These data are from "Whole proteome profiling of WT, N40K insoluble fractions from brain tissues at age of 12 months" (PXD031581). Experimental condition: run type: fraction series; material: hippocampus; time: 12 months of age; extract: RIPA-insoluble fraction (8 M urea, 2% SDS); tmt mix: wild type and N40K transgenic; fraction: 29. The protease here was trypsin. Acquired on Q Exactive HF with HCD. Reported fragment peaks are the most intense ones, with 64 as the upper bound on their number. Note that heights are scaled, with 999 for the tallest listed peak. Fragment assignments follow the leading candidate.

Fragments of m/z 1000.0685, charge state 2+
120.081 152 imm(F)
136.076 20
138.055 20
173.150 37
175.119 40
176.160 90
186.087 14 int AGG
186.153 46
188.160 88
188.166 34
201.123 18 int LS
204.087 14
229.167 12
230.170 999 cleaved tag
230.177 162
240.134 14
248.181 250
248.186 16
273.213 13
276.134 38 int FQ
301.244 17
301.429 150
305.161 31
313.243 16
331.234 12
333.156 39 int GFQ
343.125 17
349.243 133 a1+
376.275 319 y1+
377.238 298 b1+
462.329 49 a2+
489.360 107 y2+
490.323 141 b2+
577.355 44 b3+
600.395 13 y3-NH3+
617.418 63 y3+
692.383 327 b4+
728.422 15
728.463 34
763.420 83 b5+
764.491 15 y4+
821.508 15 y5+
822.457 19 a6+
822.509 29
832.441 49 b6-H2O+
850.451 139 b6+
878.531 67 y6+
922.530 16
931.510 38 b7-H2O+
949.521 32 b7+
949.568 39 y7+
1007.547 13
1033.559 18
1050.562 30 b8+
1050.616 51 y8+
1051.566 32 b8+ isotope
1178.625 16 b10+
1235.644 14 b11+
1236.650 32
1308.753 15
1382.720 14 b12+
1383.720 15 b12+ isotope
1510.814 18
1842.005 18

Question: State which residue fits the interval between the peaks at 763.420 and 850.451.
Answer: The step is 87.031; serine (S) has residue mass 87.032 and matches it.

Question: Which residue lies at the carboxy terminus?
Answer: Lysine, symbol K.

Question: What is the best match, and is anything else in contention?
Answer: {"(+229.16)-FLSDASVTAGGFQIK(+229.16)": "99%"}

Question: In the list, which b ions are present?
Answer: b1, b2, b3, b4, b5, b6, b7, b8, b10, b11 and b12.

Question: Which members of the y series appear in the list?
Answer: y1, y2, y3, y4, y5, y6, y7 and y8.

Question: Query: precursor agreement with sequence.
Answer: Calculated m/z: 1000.0669; error: +1.6 ppm.